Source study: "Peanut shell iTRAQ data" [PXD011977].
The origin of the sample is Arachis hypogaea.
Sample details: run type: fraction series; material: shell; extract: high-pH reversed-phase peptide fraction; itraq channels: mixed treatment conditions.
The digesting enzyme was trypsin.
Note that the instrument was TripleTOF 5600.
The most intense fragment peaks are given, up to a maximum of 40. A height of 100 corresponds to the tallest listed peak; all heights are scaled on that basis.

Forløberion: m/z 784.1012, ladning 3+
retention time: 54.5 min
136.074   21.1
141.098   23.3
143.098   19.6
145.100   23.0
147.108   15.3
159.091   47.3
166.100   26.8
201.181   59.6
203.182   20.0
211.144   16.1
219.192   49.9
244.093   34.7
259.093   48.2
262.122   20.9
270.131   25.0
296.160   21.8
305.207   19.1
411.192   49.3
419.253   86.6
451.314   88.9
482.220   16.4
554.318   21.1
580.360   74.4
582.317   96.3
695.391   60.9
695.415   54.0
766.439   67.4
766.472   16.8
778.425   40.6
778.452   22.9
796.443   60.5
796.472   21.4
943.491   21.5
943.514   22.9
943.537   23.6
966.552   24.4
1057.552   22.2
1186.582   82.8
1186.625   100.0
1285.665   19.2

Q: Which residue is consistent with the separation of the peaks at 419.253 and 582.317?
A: The gap amounts to 163.064; the matching residue is tyrosine (Y) at residue mass 163.063.

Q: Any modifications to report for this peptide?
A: Yes, the peptide carries an iTRAQ 8-plex tag on the N-terminus and an iTRAQ 8-plex tag on K14.

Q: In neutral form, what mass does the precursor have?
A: Multiplying (m/z − 1.00728) by 3 gives a neutral mass of 2349.282 Da.

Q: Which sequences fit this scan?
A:
* [iTRAQ8plex]-NYLTFNEVVSLWEK[iTRAQ8plex]	99%

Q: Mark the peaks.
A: 136.074: immonium Y | 159.091: immonium W | 244.093: internal NE | 419.253: b_1 | 451.314: y_1 | 554.318: a_2 | 580.360: y_2 | 582.317: b_2 | 695.391: b_3 | 766.439: y_3 | 778.425: p-NH3^3 | 778.452: b_4-H2O | 796.443: b_4 | 943.514: b_5 | 966.552: y_5 | 1057.552: b_6 | 1186.625: b_7 | 1285.665: b_8

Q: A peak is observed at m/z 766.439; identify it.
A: m/z 766.439 is due to y_3, that is, the last 3 residues (WEK), charge 1+.

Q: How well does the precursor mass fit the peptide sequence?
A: Referenced to the computed m/z of 784.1016, the error is -0.5 ppm.

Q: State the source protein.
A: NmrA-like domain-containing protein (Ahy_Scaffold1g106741, A0A444WRT8), residues 230 to 243; number of other genes with the same peptide: 1.